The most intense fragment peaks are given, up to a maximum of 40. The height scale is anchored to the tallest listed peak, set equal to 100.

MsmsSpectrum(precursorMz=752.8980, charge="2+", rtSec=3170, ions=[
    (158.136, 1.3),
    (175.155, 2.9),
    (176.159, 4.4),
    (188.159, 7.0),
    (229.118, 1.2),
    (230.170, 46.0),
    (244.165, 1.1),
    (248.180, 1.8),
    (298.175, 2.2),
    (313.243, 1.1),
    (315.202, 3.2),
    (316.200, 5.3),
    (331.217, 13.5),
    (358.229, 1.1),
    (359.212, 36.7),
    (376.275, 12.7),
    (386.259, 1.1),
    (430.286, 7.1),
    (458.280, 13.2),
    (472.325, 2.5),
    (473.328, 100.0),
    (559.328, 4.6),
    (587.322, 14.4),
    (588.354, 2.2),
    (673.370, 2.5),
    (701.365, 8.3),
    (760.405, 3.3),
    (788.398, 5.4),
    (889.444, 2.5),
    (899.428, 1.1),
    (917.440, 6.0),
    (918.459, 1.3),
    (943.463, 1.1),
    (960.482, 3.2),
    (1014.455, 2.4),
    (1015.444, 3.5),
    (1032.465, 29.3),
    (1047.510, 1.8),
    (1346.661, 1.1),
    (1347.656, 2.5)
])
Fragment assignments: y1 +K[+229.1629] (376.28), y2 +P (473.33), y3 +D (588.35), y7 (1047.51), b1 +[+229.1629]-E (359.21), b2 +V (458.28), b3 +E (587.32), b4 +N (701.37), b5 +S (788.40), b6 +E (917.44), b7 +D (1032.47), b6-18 (899.43), b7-18 (1014.46), b7-17 (1015.44), a1 (331.22), a2 (430.29), a3 (559.33), a4 (673.37), a5 (760.41), a6 (889.44), int(VE) (229.12), tag ion (230.17)
Best candidate: [+229.1629]-EVENSEDPK[+229.1629] (very high, 99%)
Chemical formula: C58[13C]8H107N13[15N]2O24
Mass error: -0.5 ppm
Explained intensity: 88%
Backbone bonds with an ion: 8 of 8
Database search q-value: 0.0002
Order taken from the database: none

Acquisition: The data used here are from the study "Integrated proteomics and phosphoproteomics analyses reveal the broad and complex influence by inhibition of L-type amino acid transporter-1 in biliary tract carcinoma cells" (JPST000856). Sample origin: Homo sapiens. Digestion protease: trypsin. The mass spectrometer was Q Exactive.